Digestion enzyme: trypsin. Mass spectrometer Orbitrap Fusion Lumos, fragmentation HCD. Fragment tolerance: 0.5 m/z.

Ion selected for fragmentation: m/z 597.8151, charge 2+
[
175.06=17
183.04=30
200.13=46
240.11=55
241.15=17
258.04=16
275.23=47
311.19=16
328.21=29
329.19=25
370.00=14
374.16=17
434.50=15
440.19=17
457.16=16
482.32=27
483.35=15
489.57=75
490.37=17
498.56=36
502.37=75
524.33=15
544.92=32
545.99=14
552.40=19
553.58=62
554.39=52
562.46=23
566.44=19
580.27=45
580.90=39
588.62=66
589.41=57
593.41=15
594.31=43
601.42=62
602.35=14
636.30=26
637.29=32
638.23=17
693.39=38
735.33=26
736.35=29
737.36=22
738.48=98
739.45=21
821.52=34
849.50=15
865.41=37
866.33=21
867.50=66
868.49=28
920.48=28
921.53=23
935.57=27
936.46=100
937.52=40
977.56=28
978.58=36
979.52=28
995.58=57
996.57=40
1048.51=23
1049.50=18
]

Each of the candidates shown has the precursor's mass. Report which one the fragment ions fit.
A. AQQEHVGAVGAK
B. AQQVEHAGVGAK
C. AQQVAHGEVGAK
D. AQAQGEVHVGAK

AQQEHVGAVGAK (A). Matches among the b and y ions: 22 for A, 17 for B, 15 for C and 14 for D.

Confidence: 0.99
Peak assignments: 275.23: y3 +GAK, 374.16: y4 +V, 502.37: y6 +GA, 601.42: y7 +V, 738.48: y8 +H, 370.00: y8^2+, 867.50: y9 +E, 434.50: y9^2+, 995.58: y10 +Q, 498.56: y10^2+, 562.46: y11^2+ +Q, 200.13: b2 +AQ, 328.21: b3 +Q, 457.16: b4 +E, 594.31: b5 +H, 693.39: b6 +V, 821.52: b8 +GA, 920.48: b9 +V, 977.56: b10 +G, 1048.51: b11 +A, 849.50: y9-18, 311.19: b3-17, 440.19: b4-17, 588.62: precursor-18^2+, 602.35: y7 isotope, 739.45: y8 isotope, 868.49: y9 isotope, 996.57: y10 isotope, 1049.50: b11 isotope